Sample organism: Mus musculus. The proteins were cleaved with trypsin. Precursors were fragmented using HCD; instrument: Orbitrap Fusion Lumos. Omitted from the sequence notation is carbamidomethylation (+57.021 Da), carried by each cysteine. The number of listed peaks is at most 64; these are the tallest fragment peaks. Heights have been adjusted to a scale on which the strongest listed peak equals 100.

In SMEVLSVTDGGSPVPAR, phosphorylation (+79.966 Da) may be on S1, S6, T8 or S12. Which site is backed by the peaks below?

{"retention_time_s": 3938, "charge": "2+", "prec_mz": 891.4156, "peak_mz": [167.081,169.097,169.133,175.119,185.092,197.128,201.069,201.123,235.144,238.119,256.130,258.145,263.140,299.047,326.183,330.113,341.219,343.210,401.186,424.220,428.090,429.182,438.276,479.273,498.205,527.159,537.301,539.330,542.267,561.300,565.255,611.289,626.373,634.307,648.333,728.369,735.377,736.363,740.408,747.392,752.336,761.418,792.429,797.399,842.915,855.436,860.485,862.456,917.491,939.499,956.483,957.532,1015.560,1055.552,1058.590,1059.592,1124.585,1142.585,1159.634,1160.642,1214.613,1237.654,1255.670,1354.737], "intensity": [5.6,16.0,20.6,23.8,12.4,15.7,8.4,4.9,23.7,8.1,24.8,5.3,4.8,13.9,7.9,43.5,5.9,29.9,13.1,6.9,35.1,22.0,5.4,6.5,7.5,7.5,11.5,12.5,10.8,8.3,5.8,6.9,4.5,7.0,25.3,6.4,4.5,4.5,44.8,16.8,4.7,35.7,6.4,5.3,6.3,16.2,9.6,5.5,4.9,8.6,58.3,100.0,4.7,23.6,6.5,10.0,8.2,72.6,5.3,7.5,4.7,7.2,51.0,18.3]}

Modification at S1 explains b3 at 428.090, y12 at 1142.585 and y13 at 1255.670; modification at S6 does not. With the modification on S1 there is a fit to y10 at 956.483, y12 at 1142.585 and y13 at 1255.670; with it on T8 there is not. The observation of y10 at 956.483, y12 at 1142.585 and y13 at 1255.670 is consistent with S1 and inconsistent with S12. The answer is S1, corresponding to S(+79.97)MEVLSVTDGGSPVPAR.

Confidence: 0.99
Labelled peaks:
  1142.585 y12
  956.483 y10
  1255.670 y13
  740.408 y8
  330.113 b3-98
  428.090 b3
  343.210 y3
  175.119 y1
  1055.552 y11
  429.182 b4-98
  169.133 int PV-28
  1354.737 y14
  855.436 y9
  169.097 int PA
  197.128 int PV
  299.047 b2
  539.330 y5
  185.092 int SP
  542.267 b5-98
  201.069 b2-98
  326.183 y3-17
  527.159 b4
  1237.654 y13-18
  728.369 b7-98
  167.081 int SP-18
  201.123 int LS